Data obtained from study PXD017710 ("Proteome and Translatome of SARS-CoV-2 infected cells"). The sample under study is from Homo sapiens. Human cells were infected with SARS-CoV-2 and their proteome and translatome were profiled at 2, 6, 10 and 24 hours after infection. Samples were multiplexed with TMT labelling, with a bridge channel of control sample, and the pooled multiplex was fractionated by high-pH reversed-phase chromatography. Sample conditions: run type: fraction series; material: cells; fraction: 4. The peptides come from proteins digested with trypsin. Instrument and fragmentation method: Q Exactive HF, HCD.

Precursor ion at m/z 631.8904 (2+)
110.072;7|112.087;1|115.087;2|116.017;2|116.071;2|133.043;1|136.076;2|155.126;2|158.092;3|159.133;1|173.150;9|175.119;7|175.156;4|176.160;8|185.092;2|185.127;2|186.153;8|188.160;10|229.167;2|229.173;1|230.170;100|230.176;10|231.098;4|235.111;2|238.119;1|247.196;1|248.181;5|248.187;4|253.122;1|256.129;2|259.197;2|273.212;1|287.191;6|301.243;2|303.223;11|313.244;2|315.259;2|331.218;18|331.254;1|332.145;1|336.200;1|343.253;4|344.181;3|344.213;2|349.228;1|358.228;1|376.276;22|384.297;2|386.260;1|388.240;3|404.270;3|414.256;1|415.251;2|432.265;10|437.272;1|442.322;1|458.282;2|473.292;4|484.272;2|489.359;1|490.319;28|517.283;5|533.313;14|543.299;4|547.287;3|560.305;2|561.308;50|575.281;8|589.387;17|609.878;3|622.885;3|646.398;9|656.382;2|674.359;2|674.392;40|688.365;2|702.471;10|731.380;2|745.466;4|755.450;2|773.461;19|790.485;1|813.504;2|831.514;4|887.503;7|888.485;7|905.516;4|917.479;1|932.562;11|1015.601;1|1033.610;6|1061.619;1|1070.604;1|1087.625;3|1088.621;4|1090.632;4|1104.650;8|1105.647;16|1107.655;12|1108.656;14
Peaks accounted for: whole tag at 230.170, b3 at 561.308, b4 at 674.392, y2 at 490.319, y1 at 376.276, b5 at 773.461, b1 at 331.218, y3 at 589.387, a3 at 533.313, a1 at 303.223, y6 at 932.562, y4 at 702.471, b2 at 432.265, a4 at 646.398, b6 at 887.503, y5 at 831.514, y2-17 at 473.292, a5 at 745.466, int TE at 231.098, b3-18 at 543.299, int TEL at 344.181, prec-18^2 at 622.885, a2 at 404.270, b5-18 at 755.450, b4-18 at 656.382, y5-18 at 813.504, b2-18 at 414.256
Peptide: [TMT6plex]-TTELVNK[TMT6plex]
Confidence in the match: confident
Not ruled out: none
Modifications: a TMT 6/10/11-plex tag on the N-terminus and a TMT 6/10/11-plex tag on K7; Molecular formula: C50[13C]8H101N11[15N]2O17; Calculated mass: 1261.7647 Da; Backbone bonds with an ion: 6 of 6; Taxon: Homo sapiens; Precursor neutral mass: 1261.766 Da; Order taken from the database: none